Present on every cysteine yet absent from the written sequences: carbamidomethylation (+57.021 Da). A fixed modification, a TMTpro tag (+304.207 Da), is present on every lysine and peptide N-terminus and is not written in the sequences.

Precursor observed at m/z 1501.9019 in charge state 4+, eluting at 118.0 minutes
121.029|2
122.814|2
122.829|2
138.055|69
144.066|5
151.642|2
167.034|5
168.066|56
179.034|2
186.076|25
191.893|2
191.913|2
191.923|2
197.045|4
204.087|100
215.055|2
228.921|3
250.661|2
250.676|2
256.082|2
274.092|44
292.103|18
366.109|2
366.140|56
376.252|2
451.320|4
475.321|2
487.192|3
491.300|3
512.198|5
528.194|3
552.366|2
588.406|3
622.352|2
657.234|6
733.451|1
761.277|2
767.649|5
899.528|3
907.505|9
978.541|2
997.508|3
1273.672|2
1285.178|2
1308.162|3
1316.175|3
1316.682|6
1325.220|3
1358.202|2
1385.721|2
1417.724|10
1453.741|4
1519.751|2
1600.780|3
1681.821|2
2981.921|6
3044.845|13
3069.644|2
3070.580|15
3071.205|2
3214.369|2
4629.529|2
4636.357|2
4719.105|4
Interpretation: AVISM[Oxidation]LN[Glycan:HexNAc6Hex7Fuc1NeuAc3]ETMNEAPEETK with an M+1 precursor
Posterior probability: 0.90
Could also be: none
PTMs: oxidation on M5 and an N-glycan of composition HexNAc6Hex7Fuc1NeuAc3 on N7
Calculated monoisotopic mass: 6002.5330 Da
Intensity explained: 76%
Bond coverage: 7 of 17
Protein match: Excitatory amino acid transporter 2 (Slc1a2, P43006)
Residues: 209-226
Protein's organism: Mus musculus
Neutral mass: 6003.578 Da (M+1 peak)
Order not fixed by the main ion series: S4-E12, P14-E16
Peak labels:
121.029|2 (none)
122.814|2 (none)
122.829|2 (none)
138.055|69 (ox HexNAc fragment)
144.066|5 (ox HexNAc fragment)
151.642|2 (none)
167.034|5 (none)
168.066|56 (ox HexNAc-2H2O)
179.034|2 (none)
186.076|25 (ox HexNAc-H2O)
191.893|2 (none)
191.913|2 (none)
191.923|2 (none)
197.045|4 (none)
204.087|100 (ox HexNAc)
215.055|2 (none)
228.921|3 (none)
250.661|2 (none)
250.676|2 (none)
256.082|2 (none)
274.092|44 (ox NeuAc-H2O)
292.103|18 (ox NeuAc)
366.109|2 (none)
366.140|56 (ox HexHexNAc)
376.252|2 (b1)
451.320|4 (y1)
475.321|2 (b2)
487.192|3 (none)
491.300|3 (none)
512.198|5 (ox HexHexNAcFuc)
528.194|3 (ox Hex2HexNAc)
552.366|2 (y2)
588.406|3 (b3)
622.352|2 (none)
657.234|6 (ox HexHexNAcNeuAc)
733.451|1 (none)
761.277|2 (none)
767.649|5 (none)
899.528|3 (none)
907.505|9 (y5)
978.541|2 (y6)
997.508|3 (none)
1273.672|2 (none)
1285.178|2 (none)
1308.162|3 (none)
1316.175|3 (Y0++)
1316.682|6 (Y0++ M+1)
1325.220|3 (none)
1358.202|2 (none)
1385.721|2 (none)
1417.724|10 (Y1++)
1453.741|4 (none)
1519.751|2 (none)
1600.780|3 (none)
1681.821|2 (none)
2981.921|6 (none)
3044.845|13 (none)
3069.644|2 (none)
3070.580|15 (none)
3071.205|2 (none)
3214.369|2 (none)
4629.529|2 (none)
4636.357|2 (none)
4719.105|4 (none)

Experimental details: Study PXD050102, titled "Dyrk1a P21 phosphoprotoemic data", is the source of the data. The sample analysed here came from Mus musculus. The proteins had been digested by trypsin. Acquisition details: instrument Orbitrap Fusion, fragmentation HCD.